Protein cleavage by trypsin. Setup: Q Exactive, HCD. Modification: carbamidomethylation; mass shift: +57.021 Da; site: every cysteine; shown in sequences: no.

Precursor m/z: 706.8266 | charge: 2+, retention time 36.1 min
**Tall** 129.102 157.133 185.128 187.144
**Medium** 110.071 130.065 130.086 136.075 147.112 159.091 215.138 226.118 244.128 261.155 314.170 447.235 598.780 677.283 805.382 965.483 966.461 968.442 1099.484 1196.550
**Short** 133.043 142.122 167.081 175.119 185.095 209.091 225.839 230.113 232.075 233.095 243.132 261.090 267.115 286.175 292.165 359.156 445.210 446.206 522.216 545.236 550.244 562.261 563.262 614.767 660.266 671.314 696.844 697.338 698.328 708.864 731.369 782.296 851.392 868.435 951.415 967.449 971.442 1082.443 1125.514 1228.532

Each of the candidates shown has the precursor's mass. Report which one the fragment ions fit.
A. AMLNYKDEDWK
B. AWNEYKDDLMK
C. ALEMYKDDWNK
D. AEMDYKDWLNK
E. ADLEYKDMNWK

Choice C, ALEMYKDDWNK. Matched fragment ions of the b and y series: 2 for A, 2 for B, 16 for C, 3 for D and 3 for E.

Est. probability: 99%
Assigned peaks:
- y1-H2O, 129.102
- y1-NH3, 130.086
- immonium Y, 136.075
- y1, 147.112
- a2, 157.133
- immonium W, 159.091
- b2, 185.128
- internal LE-CO, 215.138
- internal EM-CO, 233.095
- internal LE, 243.132
- y2-NH3, 244.128
- internal EM, 261.090
- y2, 261.155
- a3, 286.175
- internal YK, 292.165
- b3, 314.170
- internal KDD, 359.156
- b4, 445.210
- y3, 447.235
- internal YKDD, 522.216
- y4-NH3, 545.236
- y8(2+), 550.244
- y4, 562.261
- y9(2+), 614.767
- y5-NH3, 660.266
- y10(2+), 671.314
- y5, 677.283
- y6, 805.382
- b7, 851.392
- y7-NH3, 951.415
- y7, 968.442
- y8, 1099.484
- y9, 1228.532